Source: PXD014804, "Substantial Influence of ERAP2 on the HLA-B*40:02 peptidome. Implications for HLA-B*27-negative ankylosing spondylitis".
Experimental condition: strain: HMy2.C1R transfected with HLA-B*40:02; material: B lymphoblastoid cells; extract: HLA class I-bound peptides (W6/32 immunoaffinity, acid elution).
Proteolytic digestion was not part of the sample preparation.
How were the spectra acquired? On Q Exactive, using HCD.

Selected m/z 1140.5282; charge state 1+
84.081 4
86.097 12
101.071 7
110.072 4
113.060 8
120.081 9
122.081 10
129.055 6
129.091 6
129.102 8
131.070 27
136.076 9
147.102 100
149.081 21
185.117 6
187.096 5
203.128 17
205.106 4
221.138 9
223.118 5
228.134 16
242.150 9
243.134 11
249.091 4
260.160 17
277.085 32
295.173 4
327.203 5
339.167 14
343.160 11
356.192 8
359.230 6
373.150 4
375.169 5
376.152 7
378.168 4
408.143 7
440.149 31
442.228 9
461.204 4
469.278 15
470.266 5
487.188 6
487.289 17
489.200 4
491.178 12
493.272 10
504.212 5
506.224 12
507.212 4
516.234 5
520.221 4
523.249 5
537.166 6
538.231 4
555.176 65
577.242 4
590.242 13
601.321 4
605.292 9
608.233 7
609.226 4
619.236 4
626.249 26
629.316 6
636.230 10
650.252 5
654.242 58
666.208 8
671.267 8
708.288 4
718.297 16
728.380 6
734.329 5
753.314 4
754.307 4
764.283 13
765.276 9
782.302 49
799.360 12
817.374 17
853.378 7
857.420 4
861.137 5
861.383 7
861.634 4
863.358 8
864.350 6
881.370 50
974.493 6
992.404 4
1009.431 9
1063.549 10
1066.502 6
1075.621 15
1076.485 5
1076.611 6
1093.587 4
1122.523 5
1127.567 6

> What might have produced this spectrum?
M[Oxidation]EYDVQVQL
Confidence: high

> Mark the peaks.
86.097: imm L/I | 101.071: imm Q | 136.076: imm Y | 242.150: y2-H2O | 249.091: a2 | 260.160: y2 | 277.085: b2 | 327.203: VQV internal | 343.160: DVQ internal | 356.192: QVQ internal | 359.230: y3 | 376.152: b3-CH4SO | 378.168: YDV internal | 408.143: EYD internal | 440.149: b3 | 442.228: DVQV internal | 469.278: y4-H2O | 470.266: y4-NH3 | 487.289: y4 | 491.178: b4-CH4SO | 506.224: YDVQ internal | 507.212: EYDV internal | 537.166: b4-H2O | 555.176: b4 | 590.242: b5-CH4SO | 626.249: a5 | 636.230: b5-H2O | 654.242: b5 | 754.307: a6 | 765.276: b6-NH3 | 782.302: b6 | 817.374: b7-CH4SO | 853.378: a7 | 863.358: b7-H2O | 864.350: b7-NH3 | 881.370: b7 | 992.404: b8-NH3 | 1009.431: b8 | 1122.523: parent-H2O